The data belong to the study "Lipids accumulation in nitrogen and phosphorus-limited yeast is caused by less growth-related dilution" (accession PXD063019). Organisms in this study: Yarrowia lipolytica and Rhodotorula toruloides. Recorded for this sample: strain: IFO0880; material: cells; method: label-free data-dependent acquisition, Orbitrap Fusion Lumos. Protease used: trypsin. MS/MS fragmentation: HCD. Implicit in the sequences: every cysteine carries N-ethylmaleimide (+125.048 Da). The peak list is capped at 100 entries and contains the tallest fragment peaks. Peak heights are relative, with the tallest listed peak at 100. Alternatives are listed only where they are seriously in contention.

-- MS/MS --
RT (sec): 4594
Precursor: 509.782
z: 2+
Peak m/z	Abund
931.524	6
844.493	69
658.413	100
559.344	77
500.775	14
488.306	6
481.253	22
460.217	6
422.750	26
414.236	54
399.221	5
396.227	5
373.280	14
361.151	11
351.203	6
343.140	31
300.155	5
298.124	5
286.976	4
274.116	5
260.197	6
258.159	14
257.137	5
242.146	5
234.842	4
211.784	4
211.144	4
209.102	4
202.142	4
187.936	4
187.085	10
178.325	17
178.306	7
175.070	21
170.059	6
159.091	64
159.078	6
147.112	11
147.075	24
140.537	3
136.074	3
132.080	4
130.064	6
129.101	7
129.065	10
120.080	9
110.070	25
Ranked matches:
1. SSWVADLLK (confidence 99%)
Formula: C47H75N11O14 | Monoisotopic mass: 1017.5495 Da | Explained intensity: 74% | Bonds covered: 8 of 8 | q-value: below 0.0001 | Cleavage: one end was not made by the enzyme
Peak assignments: 147.112 y1, 260.197 y2, 373.280 y3, 488.306 y4, 559.344 y5, 658.413 y6, 844.493 y7, 422.750 y7 2+, 931.524 y8, 175.070 b2, 361.151 b3, 460.217 b4, 129.101 y1-H2O, 414.236 y7-NH3 2+, 343.140 b3-H2O, 147.075 a2, 500.775 parent-H2O 2+, 274.116 int. SW, 300.155 int. ADL, 399.221 int. VADL, 159.091 imm(W)